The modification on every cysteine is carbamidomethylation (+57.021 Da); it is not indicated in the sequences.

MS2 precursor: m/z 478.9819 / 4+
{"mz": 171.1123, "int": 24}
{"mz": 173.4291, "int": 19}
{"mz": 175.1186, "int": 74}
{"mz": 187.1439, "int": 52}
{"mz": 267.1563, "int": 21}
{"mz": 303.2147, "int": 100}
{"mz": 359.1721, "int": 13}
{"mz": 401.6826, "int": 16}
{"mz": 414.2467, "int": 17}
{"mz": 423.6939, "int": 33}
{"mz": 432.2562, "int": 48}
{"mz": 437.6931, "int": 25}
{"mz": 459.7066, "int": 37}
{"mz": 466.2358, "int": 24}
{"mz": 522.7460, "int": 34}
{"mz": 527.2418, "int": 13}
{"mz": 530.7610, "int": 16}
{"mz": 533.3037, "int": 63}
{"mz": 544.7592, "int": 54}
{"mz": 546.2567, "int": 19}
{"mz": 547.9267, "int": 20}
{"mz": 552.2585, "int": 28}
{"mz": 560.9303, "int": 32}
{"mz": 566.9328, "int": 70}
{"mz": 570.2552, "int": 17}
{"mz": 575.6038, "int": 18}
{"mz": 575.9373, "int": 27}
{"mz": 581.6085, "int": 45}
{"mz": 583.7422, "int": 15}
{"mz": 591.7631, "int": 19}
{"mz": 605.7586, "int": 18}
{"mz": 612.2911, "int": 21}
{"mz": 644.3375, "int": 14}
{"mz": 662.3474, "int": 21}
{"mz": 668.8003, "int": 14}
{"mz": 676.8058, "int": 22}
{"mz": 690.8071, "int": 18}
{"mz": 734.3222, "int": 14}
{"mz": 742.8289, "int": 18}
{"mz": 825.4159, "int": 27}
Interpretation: GITINTAHIEYETEKR + a calcium ion in place of two protons (+37.947 Da) (site open), 90%
From protein: Elongation factor Tu (tuf, Q8R603)
Fragment assignments:
- 303.2147: y2
- 175.1186: y1
- 533.3037: y4
- 544.7592: b10²⁺
- 432.2562: y3
- 581.6085: y14³⁺
- 825.4159: y6
- 171.1123: b2
- 662.3474: y5
- 267.1563: y4²⁺
- 547.9267: y13³⁺
- 690.8071: b12²⁺
- 414.2467: y3-H2O
- 644.3375: y5-H2O

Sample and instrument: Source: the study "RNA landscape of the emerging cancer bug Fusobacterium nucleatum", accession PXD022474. Origin (species): Fusobacterium nucleatum subsp. nucleatum ATCC 23726. Sample conditions: strain: ATCC 23726. The protein sample was treated with trypsin for digestion. The peptide ions were fragmented by HCD; the mass spectrometer was Orbitrap Fusion.